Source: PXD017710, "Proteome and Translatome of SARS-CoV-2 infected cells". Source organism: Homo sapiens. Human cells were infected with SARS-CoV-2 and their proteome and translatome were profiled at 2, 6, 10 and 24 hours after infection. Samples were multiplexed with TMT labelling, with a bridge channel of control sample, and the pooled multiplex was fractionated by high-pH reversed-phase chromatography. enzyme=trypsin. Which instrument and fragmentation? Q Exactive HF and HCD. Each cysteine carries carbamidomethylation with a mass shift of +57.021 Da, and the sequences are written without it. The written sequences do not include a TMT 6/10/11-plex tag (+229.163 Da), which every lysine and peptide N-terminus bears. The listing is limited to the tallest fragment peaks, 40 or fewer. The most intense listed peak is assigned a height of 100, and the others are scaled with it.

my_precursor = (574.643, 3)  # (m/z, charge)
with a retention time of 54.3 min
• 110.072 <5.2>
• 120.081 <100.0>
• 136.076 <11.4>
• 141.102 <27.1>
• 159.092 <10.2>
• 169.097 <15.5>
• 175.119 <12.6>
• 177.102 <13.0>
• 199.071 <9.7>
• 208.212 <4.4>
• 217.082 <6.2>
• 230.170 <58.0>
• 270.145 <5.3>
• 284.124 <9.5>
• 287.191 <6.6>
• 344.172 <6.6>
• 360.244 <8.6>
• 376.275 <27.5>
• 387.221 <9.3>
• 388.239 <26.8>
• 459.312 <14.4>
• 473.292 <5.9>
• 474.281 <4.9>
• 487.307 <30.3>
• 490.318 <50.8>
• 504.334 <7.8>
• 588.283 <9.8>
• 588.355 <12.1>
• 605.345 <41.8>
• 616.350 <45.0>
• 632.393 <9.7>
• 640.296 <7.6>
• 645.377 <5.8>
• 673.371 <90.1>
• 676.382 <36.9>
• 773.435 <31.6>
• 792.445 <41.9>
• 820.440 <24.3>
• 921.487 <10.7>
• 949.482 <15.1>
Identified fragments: 376.275 y1 +K; 490.318 y2 +N; 605.345 y3 +D; 676.382 y4 +A; 773.435 y5 +P; 387.221 y5^2+; 287.191 b1 +G; 388.239 b2 +T; 487.307 b3 +V; 616.350 b4 +E; 673.371 b5 +G; 820.440 b6 +F; 949.482 b7 +E; 473.292 y2-NH3; 360.244 a2; 459.312 a3; 588.355 a4; 645.377 a5; 792.445 a6; 921.487 a7; 141.102 int. PA-CO; 169.097 int. PA; 284.124 int. PAD; 120.081 imm(F); 230.170 intact tag
Candidates:
* GTVEGFEPADNK | 0.99
Elemental formula: C70[13C]8H122N16[15N]2O25 | Calculated monoisotopic mass: 1720.9038 Da | Explained intensity: 86% | Bond coverage: 11 of 11 | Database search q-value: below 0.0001 | Source protein: Signal recognition particle 14 kDa protein (SRP14, P37108) | Position in protein: 44-55 | Organism: Homo sapiens | Measured neutral mass: 1720.907 Da